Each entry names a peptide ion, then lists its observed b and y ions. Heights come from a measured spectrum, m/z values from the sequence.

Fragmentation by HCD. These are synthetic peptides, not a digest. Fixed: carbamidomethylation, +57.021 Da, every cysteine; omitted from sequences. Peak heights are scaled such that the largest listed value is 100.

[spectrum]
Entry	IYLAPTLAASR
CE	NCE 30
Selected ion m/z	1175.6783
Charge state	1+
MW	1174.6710
#,m/z,height,ion
1,175.119,100,y(1)+
2,262.151,24,y(2)+
3,277.155,46,b(2)+
4,333.188,24,y(3)+
5,390.239,70,b(3)+
6,404.225,36,y(4)+
7,461.276,47,b(4)+
8,517.309,29,y(5)+
9,558.329,22,b(5)+
10,659.376,34,b(6)+
11,715.410,64,y(7)+
12,772.460,32,b(7)+
13,786.447,37,y(8)+
14,843.497,41,b(8)+
15,899.531,21,y(9)+
16,914.535,24,b(9)+

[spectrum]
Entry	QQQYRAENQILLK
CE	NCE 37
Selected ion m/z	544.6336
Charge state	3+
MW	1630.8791
#,m/z,height,ion
1,147.113,100,y(1)+
2,257.124,11,b(2)+
3,260.197,67,y(2)+
4,373.281,35,y(3)+
5,486.365,15,y(4)+
6,509.739,26,b(8)++
7,542.827,15,y(9)++
8,573.768,7,b(9)++
9,614.424,6,y(5)+
10,624.359,26,y(10)++
11,688.388,26,y(11)++
12,728.466,11,y(6)+
13,752.418,4,y(12)++
14,857.509,4,y(7)+
15,928.546,6,y(8)+
16,1018.470,4,b(8)+
17,1146.529,4,b(9)+

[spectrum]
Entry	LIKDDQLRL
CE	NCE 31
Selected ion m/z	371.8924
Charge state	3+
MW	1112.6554
#,m/z,height,ion
1,132.102,15,y(1)+
2,227.175,6,b(2)+
3,288.203,23,y(2)+
4,401.287,34,y(3)+
5,444.251,70,y(7)++
6,500.793,23,y(8)++
7,529.346,20,y(4)+
8,585.324,4,b(5)+
9,644.373,28,y(5)+
10,759.400,100,y(6)+
11,887.495,15,y(7)+

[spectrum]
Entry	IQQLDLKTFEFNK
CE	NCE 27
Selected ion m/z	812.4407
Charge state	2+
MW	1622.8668
#,m/z,height,ion
1,147.113,16,y(1)+
2,242.150,100,b(2)+
3,261.156,30,y(2)+
4,370.208,68,b(3)+
5,408.224,35,y(3)+
6,483.293,14,b(4)+
7,513.785,3,y(8)++
8,537.267,9,y(4)+
9,598.320,23,b(5)+
10,627.840,4,y(10)++
11,684.335,12,y(5)+
12,691.869,62,y(11)++
13,711.404,15,b(6)+
14,739.388,7,b(12)++
15,755.899,50,y(12)++
16,785.383,35,y(6)+
17,839.499,7,b(7)+
18,913.478,39,y(7)+
19,940.546,10,b(8)+
20,1026.562,40,y(8)+
21,1087.615,6,b(9)+
22,1141.589,68,y(9)+
23,1216.657,15,b(10)+
24,1254.673,58,y(10)+
25,1363.726,10,b(11)+
26,1382.731,74,y(11)+
27,1477.769,8,b(12)+

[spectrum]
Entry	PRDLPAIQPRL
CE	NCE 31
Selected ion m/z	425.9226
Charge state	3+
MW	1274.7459
#,m/z,height,ion
1,132.102,10,y(1)+
2,254.161,13,b(2)+
3,288.203,12,y(2)+
4,369.188,58,b(3)+
5,385.256,66,y(3)+
6,482.272,77,b(4)+
7,513.314,46,y(4)+
8,626.398,37,y(5)+
9,650.362,100,b(6)+
10,697.436,19,y(6)+
11,763.446,17,b(7)+
12,794.488,11,y(7)+

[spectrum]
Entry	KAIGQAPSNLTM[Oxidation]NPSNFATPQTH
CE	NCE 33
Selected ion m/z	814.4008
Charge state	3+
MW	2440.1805
#,m/z,height,ion
1,156.077,25,y(1)+
2,200.139,4,b(2)+
3,257.124,37,y(2)+
4,313.223,9,b(3)+
5,385.183,3,y(3)+
6,434.238,2,b(9)++
7,482.236,100,y(4)+
8,490.780,6,b(10)++
9,498.303,11,b(5)+
10,550.262,9,y(10)++
11,569.341,32,b(6)+
12,583.283,24,y(5)+
13,614.821,1,b(12)++
14,654.321,15,y(6)+
15,671.843,2,b(13)++
16,731.325,1,y(13)++
17,753.425,4,b(8)+
18,801.389,10,y(7)+
19,867.468,16,b(9)+
20,894.441,1,b(17)++
21,915.432,9,y(8)+
22,980.552,10,b(10)+
23,1002.464,6,y(9)+
24,1081.600,6,b(11)+
25,1099.517,13,y(10)+
26,1213.560,2,y(11)+
27,1228.635,2,b(12)+
28,1342.678,2,b(13)+

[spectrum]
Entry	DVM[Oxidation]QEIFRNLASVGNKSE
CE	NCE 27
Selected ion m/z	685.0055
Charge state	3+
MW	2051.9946
#,m/z,height,ion
1,148.060,16,y(1)+
2,215.103,27,b(2)+
3,235.092,8,y(2)+
4,317.164,3,y(6)++
5,360.680,7,y(7)++
6,362.138,32,b(3)+
7,363.187,11,y(3)+
8,396.198,3,y(8)++
9,477.230,8,y(4)+
10,490.197,8,b(4)+
11,518.250,19,b(8)++
12,534.252,79,y(5)+
13,575.271,68,b(9)++
14,587.812,21,y(11)++
15,619.239,25,b(5)+
16,631.814,63,b(10)++
17,633.320,29,y(6)+
18,661.347,43,y(12)++
19,667.332,23,b(11)++
20,710.848,9,b(12)++
21,717.889,39,y(13)++
22,720.352,100,y(7)+
23,732.323,11,b(6)+
24,782.410,35,y(14)++
25,791.389,68,y(8)+
26,846.439,65,y(15)++
27,879.392,7,b(7)+
28,904.473,4,y(9)+
29,919.957,52,y(16)++
30,953.478,3,b(17)++
31,1018.516,4,y(10)+
32,1035.493,4,b(8)+
33,1149.536,13,b(9)+
34,1262.620,1,b(10)+
35,1333.657,3,b(11)+

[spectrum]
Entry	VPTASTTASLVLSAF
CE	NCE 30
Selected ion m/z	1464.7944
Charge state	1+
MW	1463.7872
#,m/z,height,ion
1,197.128,4,b(2)+
2,298.176,6,b(3)+
3,369.213,15,b(4)+
4,456.245,23,b(5)+
5,557.293,13,b(6)+
6,658.341,14,b(7)+
7,729.378,39,b(8)+
8,816.410,40,b(9)+
9,929.494,100,b(10)+
10,1028.562,58,b(11)+
11,1141.646,13,b(12)+

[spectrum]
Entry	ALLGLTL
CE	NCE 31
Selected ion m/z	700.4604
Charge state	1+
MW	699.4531
#,m/z,height,ion
1,185.128,35,b(2)+
2,233.150,40,y(2)+
3,298.213,15,b(3)+
4,346.234,4,y(3)+
5,355.234,100,b(4)+
6,403.255,3,y(4)+
7,468.318,20,b(5)+
8,516.339,9,y(5)+
9,569.366,17,b(6)+

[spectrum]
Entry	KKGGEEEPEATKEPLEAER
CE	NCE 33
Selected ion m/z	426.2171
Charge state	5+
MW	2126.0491
#,m/z,height,ion
1,129.102,56,b(2)++
2,175.119,54,y(1)+
3,188.103,6,y(3)++
4,257.197,6,b(2)+
5,304.162,29,y(2)+
6,314.219,1,b(3)+
7,315.166,7,b(6)++
8,357.693,3,y(6)++
9,375.199,100,y(3)+
10,379.688,40,b(7)++
11,428.214,30,b(8)++
12,457.237,2,y(12)+++
13,471.900,3,b(13)+++
14,492.735,12,b(9)++
15,500.283,10,b(5)+
16,504.241,95,y(4)+
17,536.785,3,y(9)++
18,572.304,10,y(10)++
19,578.778,4,b(11)++
20,617.325,4,y(5)+
21,629.325,17,b(6)+
22,642.825,3,b(12)++
23,707.346,7,b(13)++
24,714.378,31,y(6)+
25,755.873,4,b(14)++
26,758.368,37,b(7)+
27,843.421,10,y(7)+
28,971.516,1,y(8)+
29,984.463,2,b(9)+
30,1055.500,2,b(10)+
31,1156.548,2,b(11)+

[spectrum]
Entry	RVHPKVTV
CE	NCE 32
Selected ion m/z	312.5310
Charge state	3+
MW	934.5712
#,m/z,height,ion
1,110.071,100,Imm-H
2,118.086,27,y(1)+
3,197.121,20,b(3)++
4,219.134,8,y(2)+
5,245.648,3,b(4)++
6,256.177,56,b(2)+
7,272.179,5,y(5)++
8,309.695,27,b(5)++
9,318.202,2,y(3)+
10,359.230,18,b(6)++
11,393.236,98,b(3)+
12,409.753,3,b(7)++
13,446.297,5,y(4)+
14,490.288,7,b(4)+
15,543.350,6,y(5)+
16,618.383,12,b(5)+

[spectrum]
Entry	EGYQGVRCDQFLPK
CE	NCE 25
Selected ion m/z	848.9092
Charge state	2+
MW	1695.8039
#,m/z,height,ion
1,147.113,3,y(1)+
2,244.166,96,y(2)+
3,357.250,7,y(3)+
4,504.318,4,y(4)+
5,597.254,13,b(10)++
6,632.377,12,y(5)+
7,634.283,1,b(6)+
8,670.788,17,b(11)++
9,674.346,1,y(11)++
10,727.330,7,b(12)++
11,755.877,2,y(12)++
12,775.856,2,b(13)++
13,784.388,11,y(13)++
14,1063.535,1,y(8)+
15,1065.442,18,b(9)+
16,1193.500,7,b(10)+
17,1219.625,2,y(10)+
18,1340.569,11,b(11)+
19,1453.653,100,b(12)+

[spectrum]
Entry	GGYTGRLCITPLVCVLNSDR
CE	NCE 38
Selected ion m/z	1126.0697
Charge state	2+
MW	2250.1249
#,m/z,height,ion
1,175.119,100,y(1)+
2,278.114,14,b(3)+
3,290.146,3,y(2)+
4,377.178,10,y(3)+
5,379.161,10,b(4)+
6,436.183,3,b(5)+
7,491.221,7,y(4)+
8,540.269,3,b(10)++
9,588.795,3,b(11)++
10,592.284,21,b(6)+
11,604.305,14,y(5)+
12,645.337,10,b(12)++
13,694.871,3,b(13)++
14,703.373,7,y(6)+
15,705.368,7,b(7)+
16,863.404,21,y(7)+
17,865.398,3,b(8)+
18,962.472,7,y(8)+
19,978.483,21,b(9)+
20,1075.556,3,y(9)+
21,1079.530,38,b(10)+
22,1172.609,59,y(10)+
23,1273.657,31,y(11)+
24,1289.667,14,b(12)+
25,1386.741,14,y(12)+
26,1388.735,14,b(13)+
27,1546.772,21,y(13)+
28,1659.856,3,y(14)+

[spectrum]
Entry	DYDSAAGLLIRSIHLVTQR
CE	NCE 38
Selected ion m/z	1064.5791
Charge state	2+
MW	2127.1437
#,m/z,height,ion
1,175.119,31,y(1)+
2,279.098,12,b(2)+
3,303.178,7,y(2)+
4,394.124,10,b(3)+
5,404.225,12,y(3)+
6,481.157,7,b(4)+
7,503.294,7,y(4)+
8,616.378,7,y(5)+
9,680.252,7,b(7)+
10,753.437,14,y(6)+
11,756.894,14,b(14)++
12,788.986,5,y(14)++
13,793.336,5,b(8)+
14,813.436,7,b(15)++
15,824.504,5,y(15)++
16,866.521,5,y(7)+
17,868.021,100,y(16)++
18,925.534,5,y(17)++
19,953.553,19,y(8)+
20,1007.066,52,y(18)++
21,1262.638,5,b(12)+
22,1375.722,7,b(13)+